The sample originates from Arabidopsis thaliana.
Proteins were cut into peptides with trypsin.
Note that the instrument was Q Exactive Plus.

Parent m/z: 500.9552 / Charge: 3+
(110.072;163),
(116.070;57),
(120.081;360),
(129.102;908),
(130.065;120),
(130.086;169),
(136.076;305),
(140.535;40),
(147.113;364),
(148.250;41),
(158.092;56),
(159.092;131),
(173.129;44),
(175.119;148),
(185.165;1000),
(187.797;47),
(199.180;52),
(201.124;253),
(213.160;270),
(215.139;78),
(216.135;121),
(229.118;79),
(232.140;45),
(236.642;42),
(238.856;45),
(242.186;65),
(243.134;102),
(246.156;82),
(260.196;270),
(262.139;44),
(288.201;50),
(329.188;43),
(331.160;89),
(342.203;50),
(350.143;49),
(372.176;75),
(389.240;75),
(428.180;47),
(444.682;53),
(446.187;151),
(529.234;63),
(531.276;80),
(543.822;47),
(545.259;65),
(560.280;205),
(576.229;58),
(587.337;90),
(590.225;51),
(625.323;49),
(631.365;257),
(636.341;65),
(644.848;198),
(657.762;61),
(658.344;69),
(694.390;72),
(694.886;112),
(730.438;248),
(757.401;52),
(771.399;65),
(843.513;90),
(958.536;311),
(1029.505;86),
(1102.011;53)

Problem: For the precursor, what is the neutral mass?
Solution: Evaluating 3 × (m/z − 1.00728) gives 1499.844 Da.

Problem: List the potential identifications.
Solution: LVDSKDIVELELK
Reliability: 99%

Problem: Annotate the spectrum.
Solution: 129.102 y1-H2O, 130.086 y1-NH3, 147.113 y1, 185.165 a2, 201.124 int DI-CO, 213.160 b2, 215.139 int EL-CO, 216.135 int SK, 229.118 int DI, 242.186 y2-H2O, 243.134 int EL, 260.196 y2, 331.160 int DSK, 342.203 int IVE, 372.176 int ELE, 389.240 y3, 446.187 int DSKD, 543.822 y9++, 587.337 y10++, 631.365 y5, 636.341 y11-NH3++, 644.848 y11++, 658.344 b6, 694.390 y12++, 694.886 y12++ isotope, 730.438 y6, 843.513 y7, 958.536 y8

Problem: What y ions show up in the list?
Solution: y1, y2, y3, y5, y6, y7, y8, y9, y10, y11 and y12.

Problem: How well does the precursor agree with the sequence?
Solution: Error in ppm: -0.6 (calculated m/z 500.9555).

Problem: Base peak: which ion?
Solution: At m/z 185.165: a2, corresponding to the first 2 residues (LV), charge 1+, minus CO.